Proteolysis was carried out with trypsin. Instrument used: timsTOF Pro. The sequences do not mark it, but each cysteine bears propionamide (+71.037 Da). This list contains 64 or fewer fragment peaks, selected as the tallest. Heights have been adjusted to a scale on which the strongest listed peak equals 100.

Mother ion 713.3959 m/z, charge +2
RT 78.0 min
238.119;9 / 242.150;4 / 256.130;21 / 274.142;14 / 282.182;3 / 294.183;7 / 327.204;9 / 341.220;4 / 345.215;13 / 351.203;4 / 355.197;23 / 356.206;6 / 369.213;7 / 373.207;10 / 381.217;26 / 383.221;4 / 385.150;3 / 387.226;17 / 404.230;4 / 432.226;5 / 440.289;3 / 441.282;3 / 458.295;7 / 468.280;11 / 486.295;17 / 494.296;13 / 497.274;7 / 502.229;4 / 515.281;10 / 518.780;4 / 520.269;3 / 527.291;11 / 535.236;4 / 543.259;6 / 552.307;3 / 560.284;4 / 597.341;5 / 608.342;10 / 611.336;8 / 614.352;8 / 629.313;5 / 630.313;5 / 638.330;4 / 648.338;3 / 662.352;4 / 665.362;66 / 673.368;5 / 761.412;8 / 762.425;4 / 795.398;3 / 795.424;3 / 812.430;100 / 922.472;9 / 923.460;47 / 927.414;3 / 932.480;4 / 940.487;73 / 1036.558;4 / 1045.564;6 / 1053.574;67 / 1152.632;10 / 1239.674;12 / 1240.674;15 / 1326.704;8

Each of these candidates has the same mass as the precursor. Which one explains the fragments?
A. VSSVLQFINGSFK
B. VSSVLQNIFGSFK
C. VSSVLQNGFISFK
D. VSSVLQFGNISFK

D.

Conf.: 99%
Fragment annotation: 242.150 [internal-LQ], 256.130 [b3-H2O], 274.142 [b3], 294.183 [y2], 341.220 [internal-VLQ], 345.215 [a4], 355.197 [b4-H2O], 373.207 [b4], 381.217 [y3], 387.226 [internal-SSVL], 432.226 [internal-FGNI], 458.295 [a5], 468.280 [b5-H2O], 486.295 [b5], 494.296 [y4], 518.780 [y9-NH3 2+], 527.291 [y9 2+], 608.342 [y5], 611.336 [y11-H2O 2+], 614.352 [b6], 648.338 [y6-NH3], 665.362 [y6], 761.412 [b7], 795.398 [y7-NH3], 812.430 [y7], 922.472 [y8-H2O], 923.460 [y8-NH3], 932.480 [b9], 940.487 [y8], 1036.558 [y9-NH3], 1045.564 [b10], 1053.574 [y9], 1152.632 [y10], 1239.674 [y11], 1240.674 [y11 M+1], 1326.704 [y12]